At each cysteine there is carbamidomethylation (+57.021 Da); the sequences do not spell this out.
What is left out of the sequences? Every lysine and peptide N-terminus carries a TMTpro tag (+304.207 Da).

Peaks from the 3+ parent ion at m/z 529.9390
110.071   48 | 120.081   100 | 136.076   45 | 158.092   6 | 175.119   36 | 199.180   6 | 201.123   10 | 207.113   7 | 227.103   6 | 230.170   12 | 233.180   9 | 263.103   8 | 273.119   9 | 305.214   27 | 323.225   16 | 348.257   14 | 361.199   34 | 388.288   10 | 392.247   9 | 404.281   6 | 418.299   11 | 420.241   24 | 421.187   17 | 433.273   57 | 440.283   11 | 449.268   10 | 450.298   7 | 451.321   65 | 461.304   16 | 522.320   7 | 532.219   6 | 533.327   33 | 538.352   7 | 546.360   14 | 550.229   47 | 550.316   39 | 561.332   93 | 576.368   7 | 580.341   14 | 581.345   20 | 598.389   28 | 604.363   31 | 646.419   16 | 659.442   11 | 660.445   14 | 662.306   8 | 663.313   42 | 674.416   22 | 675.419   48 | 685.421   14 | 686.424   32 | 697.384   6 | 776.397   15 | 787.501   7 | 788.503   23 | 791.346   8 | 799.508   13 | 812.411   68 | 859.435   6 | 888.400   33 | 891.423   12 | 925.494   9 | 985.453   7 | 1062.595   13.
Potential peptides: {"SGTFDLLEMDR": 0.99}
Explained intensity: 33%; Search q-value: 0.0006; From protein: 4'-phosphopantetheine phosphatase (Pank4, Q923S8); Position in protein: 404-414; Organism: Rattus norvegicus; Measured neutral mass: 1586.795 Da; Residues the ladder does not order: M9-D10
Matched peaks: 120.081: immonium F, 158.092: y1-NH3, 175.119: y1, 273.119: y2-NH3, 305.214: tag ion, 392.247: b1, 421.187: y3, 449.268: b2, 522.320: a3, 532.219: y4-H2O, 550.229: y4, 550.316: b3, 663.313: y5, 697.384: b4, 776.397: y6, 812.411: b5, 891.423: y7, 925.494: b6

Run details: The sample analysed here came from Rattus norvegicus. Recorded for this sample: material: hippocampus; time: aged (70 weeks old at start); tmt mix: ethanol gavage and water gavage rats; fraction: 21. The protease here was trypsin. Tandem mass spectra were obtained on Q Exactive HF.